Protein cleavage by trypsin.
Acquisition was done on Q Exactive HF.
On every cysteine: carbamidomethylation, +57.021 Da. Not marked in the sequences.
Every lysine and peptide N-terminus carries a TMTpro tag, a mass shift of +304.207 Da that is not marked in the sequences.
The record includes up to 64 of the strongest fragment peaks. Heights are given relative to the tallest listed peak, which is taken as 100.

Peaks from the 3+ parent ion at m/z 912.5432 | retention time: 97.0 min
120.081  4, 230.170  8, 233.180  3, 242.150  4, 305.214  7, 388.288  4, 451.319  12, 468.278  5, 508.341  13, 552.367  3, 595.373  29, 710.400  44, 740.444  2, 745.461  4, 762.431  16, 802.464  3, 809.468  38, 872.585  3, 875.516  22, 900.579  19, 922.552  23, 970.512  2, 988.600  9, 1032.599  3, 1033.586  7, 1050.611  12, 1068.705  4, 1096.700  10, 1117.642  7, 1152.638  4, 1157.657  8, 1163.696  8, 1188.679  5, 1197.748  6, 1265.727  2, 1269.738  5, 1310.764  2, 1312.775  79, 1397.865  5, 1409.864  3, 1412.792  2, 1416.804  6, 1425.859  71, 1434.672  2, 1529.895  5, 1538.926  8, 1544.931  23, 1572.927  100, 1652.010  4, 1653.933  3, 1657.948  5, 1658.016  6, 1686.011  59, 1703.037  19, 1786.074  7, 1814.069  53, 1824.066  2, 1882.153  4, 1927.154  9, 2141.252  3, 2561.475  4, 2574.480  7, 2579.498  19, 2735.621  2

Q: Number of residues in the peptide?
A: 16 residues in total.

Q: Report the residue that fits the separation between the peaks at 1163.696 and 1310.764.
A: The difference is 147.068, which corresponds to phenylalanine (F), residue mass 147.068.

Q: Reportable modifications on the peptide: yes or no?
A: No, none.

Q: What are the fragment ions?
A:
| m/z | ion |
|---|---|
| 451.319 | y1 |
| 508.341 | y2 |
| 595.373 | y3 |
| 710.400 | y4 |
| 809.468 | y5 |
| 922.552 | y6 |
| 1050.611 | y7 |
| 1163.696 | y8 |
| 1310.764 | y9 |
| 468.278 | b1 |
| 900.579 | b2 |
| 1096.700 | b4 |
| 1197.748 | b5 |
| 1312.775 | b6 |
| 1425.859 | b7 |
| 1572.927 | b8 |
| 1686.011 | b9 |
| 1814.069 | b10 |
| 1927.154 | b11 |
| 2141.252 | b13 |
| 1032.599 | y7-H2O |
| 1033.586 | y7-NH3 |
| 872.585 | a2 |
| 1068.705 | a4 |
| 1397.865 | a7 |
| 1544.931 | a8 |
| 1658.016 | a9 |
| 1786.074 | a10 |
| 2735.621 | precursor |
| 242.150 | int LQ |
| 120.081 | Imm-F |
| 305.214 | intact tag |

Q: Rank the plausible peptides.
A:
  YKPVTDLFLQLVDSGK (confidence 0.99)

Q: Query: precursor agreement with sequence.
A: Theory gives m/z 912.5436; the error is then -0.5 ppm.

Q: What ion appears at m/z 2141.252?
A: What appears at m/z 2141.252 is b13, namely the first 13 residues (YKPVTDLFLQLVD), charge 1+.